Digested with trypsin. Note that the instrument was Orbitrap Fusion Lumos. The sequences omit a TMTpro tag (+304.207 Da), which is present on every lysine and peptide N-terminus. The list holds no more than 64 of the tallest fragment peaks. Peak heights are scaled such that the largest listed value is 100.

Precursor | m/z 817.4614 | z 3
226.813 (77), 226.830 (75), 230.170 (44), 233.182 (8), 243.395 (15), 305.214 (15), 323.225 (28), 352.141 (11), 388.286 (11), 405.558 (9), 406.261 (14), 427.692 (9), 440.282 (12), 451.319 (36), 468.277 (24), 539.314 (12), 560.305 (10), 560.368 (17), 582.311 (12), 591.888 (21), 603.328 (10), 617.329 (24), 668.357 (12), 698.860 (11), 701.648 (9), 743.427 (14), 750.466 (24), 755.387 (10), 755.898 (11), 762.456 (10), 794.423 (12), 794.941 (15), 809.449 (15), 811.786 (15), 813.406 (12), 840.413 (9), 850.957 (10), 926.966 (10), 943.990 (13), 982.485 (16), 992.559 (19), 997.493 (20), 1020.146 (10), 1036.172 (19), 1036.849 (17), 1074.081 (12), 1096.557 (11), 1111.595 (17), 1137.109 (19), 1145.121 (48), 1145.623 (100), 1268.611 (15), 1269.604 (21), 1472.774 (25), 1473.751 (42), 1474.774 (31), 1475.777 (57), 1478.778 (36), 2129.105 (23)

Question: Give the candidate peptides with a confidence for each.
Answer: YAESGGQVGDKGELK (prob. 0.99)

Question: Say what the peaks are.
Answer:
y1: 451.319
b1: 468.277
y4: 750.466
y5^2: 591.888
b10+i: 1269.604
b7: 997.493
p-17^3: 811.786
b10: 1268.611
intact tag: 305.214
b13^2: 943.990
a1: 440.282
b2: 539.314
b3: 668.357
b8: 1096.557
b11^2: 850.957
b4: 755.387

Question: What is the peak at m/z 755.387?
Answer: m/z: 755.387 | Ion: b4 | Description: the first 4 residues (YAES), charge 1+

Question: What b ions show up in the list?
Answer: b1, b2, b3, b4, b7, b8, b10, b11 and b13.

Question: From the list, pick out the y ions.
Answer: y1, y4 and y5.

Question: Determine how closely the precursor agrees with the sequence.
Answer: We calculate m/z 817.4618, so the error is -0.4 ppm.